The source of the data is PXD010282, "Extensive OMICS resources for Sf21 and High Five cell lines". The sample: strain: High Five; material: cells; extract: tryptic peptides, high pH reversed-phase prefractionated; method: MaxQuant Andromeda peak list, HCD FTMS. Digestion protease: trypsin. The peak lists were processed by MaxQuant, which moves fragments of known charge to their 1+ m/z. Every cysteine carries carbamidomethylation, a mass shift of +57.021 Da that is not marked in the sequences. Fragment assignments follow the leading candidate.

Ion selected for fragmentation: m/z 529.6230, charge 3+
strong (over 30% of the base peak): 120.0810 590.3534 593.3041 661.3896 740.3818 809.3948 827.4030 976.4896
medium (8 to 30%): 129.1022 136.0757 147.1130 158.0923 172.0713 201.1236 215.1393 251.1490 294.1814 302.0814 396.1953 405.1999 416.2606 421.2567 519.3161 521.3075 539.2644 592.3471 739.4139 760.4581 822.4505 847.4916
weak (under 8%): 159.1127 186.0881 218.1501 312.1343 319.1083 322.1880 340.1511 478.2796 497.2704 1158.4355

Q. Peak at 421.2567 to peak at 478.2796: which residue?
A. The residue mass of glycine (G) is 57.0215, which matches the gap of 57.0229.

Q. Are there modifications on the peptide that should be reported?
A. No reportable modification.

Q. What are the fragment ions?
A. 147.1130: y1+, 218.1501: y2+, 519.3161: y5+, 590.3534: y6+, 661.3896: y7+, 760.4581: y8+, 847.4916: y9+, 251.1490: b2+, 322.1880: b3+, 421.2567: b4+, 478.2796: b5+, 593.3041: b6+, 740.3818: b7+, 827.4030: b8+, 129.1022: y1-H2O+, 201.1236: y2-NH3+, 809.3948: b8-H2O+, 405.1999: b8-H2O++, 215.1393: int. TL, 120.0810: imm(F)

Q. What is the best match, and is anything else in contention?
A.
1) HLAVGDFSVAASTLAK, 0.99

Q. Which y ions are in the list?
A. y1, y2, y5, y6, y7, y8 and y9.

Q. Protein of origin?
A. Nuclear autoantigenic sperm protein (LOC113494711, A0A7E5VL75, Trichoplusia ni), residues 22 to 37.